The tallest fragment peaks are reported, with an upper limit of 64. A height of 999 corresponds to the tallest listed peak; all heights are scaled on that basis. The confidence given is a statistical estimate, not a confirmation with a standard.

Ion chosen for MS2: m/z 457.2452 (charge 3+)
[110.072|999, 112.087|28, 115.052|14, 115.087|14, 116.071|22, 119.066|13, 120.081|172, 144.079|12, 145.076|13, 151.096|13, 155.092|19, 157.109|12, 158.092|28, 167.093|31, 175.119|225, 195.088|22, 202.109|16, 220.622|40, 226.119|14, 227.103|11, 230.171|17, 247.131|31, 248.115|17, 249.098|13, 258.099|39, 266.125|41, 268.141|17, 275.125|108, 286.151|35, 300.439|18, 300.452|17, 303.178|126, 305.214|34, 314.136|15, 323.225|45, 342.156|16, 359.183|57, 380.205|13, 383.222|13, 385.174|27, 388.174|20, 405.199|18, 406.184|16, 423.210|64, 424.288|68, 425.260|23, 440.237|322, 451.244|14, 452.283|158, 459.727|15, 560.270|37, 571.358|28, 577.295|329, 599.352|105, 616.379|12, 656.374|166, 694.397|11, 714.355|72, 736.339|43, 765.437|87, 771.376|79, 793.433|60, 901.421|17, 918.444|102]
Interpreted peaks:
175.119: y1
303.178: y2
440.237: y3
220.622: y3++
577.295: y4
714.355: y5
771.376: y6
918.444: y7
459.727: y7++
452.283: b1
599.352: b2
656.374: b3
793.433: b4
157.109: y1-H2O
158.092: y1-NH3
286.151: y2-NH3
423.210: y3-NH3
560.270: y4-NH3
901.421: y7-NH3
424.288: a1
571.358: a2
765.437: a4
451.244: parent-H2O+++
167.093: GH-CO internal
195.088: GH internal
247.131: HH-CO internal
266.125: HQ internal
275.125: HH internal
342.156: FGH internal
110.072: imm. H
112.087: imm. R-NH3
120.081: imm. F
305.214: intact tag
Rank 1: (+304.21)-FFGHHHQR (prob. 0.99)
Calculated mass: 1368.7124 Da
Error: +1.0 ppm
Bond coverage: 7 of 7
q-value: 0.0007
Source protein: Zinc finger MYND domain-containing protein 11 (ZMYND11, Q15326)
Protein positions: 310-317
Organism: Homo sapiens
Measured neutral mass: 1368.714 Da
Order not shown by the fragments: none

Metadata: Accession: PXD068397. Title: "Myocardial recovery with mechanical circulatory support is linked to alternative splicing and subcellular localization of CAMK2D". The biological source of the sample is Homo sapiens. Cleavage enzyme: trypsin. Note that the instrument was Q Exactive HF-X. These are deconvoluted peaks, so an ion of higher charge, the precursor included, can appear at its 1+ m/z.